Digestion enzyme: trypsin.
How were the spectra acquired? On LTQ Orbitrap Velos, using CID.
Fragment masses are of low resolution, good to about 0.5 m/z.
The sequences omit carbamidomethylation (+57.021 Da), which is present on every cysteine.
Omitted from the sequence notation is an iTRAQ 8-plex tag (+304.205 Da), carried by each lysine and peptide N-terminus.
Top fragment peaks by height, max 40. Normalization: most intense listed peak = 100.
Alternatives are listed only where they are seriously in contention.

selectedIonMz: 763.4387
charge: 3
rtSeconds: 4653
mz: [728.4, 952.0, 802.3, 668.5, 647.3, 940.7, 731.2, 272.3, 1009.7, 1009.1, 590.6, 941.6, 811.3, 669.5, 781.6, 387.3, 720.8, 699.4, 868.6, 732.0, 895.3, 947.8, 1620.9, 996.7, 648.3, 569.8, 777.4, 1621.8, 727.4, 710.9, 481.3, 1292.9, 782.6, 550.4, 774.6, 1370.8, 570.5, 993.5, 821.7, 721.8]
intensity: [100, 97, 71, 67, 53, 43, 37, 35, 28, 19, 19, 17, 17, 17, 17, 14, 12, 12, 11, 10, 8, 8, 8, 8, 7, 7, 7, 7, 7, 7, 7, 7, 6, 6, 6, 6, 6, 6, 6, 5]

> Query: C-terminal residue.
R = arginine.

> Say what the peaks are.
272.3 y2+, 387.3 y3+, 668.5 y6+, 781.6 y7+, 868.6 y8+, 996.7 y9+, 821.7 y16++, 940.7 b6+, 590.6 b9++, 1292.9 b10+, 647.3 b10++, 710.9 b11++, 1620.9 b13+, 811.3 b13++, 895.3 b15++, 952.0 b16++, 1009.1 b17++, 727.4 b4-NH3+, 802.3 b13-H2O++, 669.5 y6+ 13C, 782.6 y7+ 13C, 941.6 b6+ 13C, 1621.8 b13+ 13C

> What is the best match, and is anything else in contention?
  QDVPPVPAALQSLPALDPR, 90%

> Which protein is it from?
Zinc finger CCCH-type containing 4 (Zc3h4, A0A8I6G746, Rattus norvegicus), residues 1000 to 1018; it is shared, with other genes numbering 1.

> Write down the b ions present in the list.
b6, b9, b10, b11, b13, b15, b16 and b17.

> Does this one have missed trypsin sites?
No site was missed.